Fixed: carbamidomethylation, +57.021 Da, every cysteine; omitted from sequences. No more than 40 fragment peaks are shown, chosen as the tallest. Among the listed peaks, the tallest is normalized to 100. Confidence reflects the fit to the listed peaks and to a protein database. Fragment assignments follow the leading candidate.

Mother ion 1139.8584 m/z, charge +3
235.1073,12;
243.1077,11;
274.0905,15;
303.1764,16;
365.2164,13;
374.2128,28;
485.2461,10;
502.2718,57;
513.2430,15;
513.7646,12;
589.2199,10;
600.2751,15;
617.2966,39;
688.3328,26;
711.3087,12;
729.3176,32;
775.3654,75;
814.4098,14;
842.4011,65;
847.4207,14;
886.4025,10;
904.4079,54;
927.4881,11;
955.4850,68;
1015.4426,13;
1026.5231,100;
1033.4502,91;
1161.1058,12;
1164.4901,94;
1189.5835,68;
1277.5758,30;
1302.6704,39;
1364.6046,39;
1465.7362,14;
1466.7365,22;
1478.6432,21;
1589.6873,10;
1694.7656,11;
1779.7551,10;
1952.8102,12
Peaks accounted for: 235.1073 = a2; 243.1077 = internal QN; 303.1764 = y2; 374.2128 = y3; 485.2461 = y4-NH3; 502.2718 = y4; 513.2430 = b4; 513.7646 = b9^2+; 600.2751 = b5; 617.2966 = y5; 688.3328 = y6; 711.3087 = b6-H2O; 729.3176 = b6; 775.3654 = y7; 814.4098 = a7; 842.4011 = b7; 886.4025 = y8-H2O; 904.4079 = y8; 927.4881 = a8; 955.4850 = b8; 1015.4426 = y9-H2O; 1026.5231 = b9; 1033.4502 = y9; 1164.4901 = y10; 1189.5835 = b10; 1277.5758 = y11; 1302.6704 = b11; 1364.6046 = y12; 1465.7362 = b12; 1466.7365 = b12 isotope; 1478.6432 = y13; 1589.6873 = y14-NH3; 1952.8102 = y18
Putative peptide: DFIHSELLAYLYSSGDQNSLMEESADQAQR, probability 99%
Modifications: none
Molecular formula: C146H221N39O54S
Mass error: +2.0 ppm
Explained intensity: 93%
Backbone bonds with an ion: 21 of 29
From protein: Dynamin-2 (DNM2, A0A671YUL6)
Neutral mass: 3416.553 Da
Residues the ladder does not order: D1-H4, S13-Q17, Q29-R30

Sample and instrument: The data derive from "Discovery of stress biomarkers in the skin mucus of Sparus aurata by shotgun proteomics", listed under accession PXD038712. Taxonomy: Sparus aurata. Conditions of this sample: material: skin mucus; treatment: hypoxia. Protein digestion was performed with trypsin. Analysis was carried out on Q Exactive.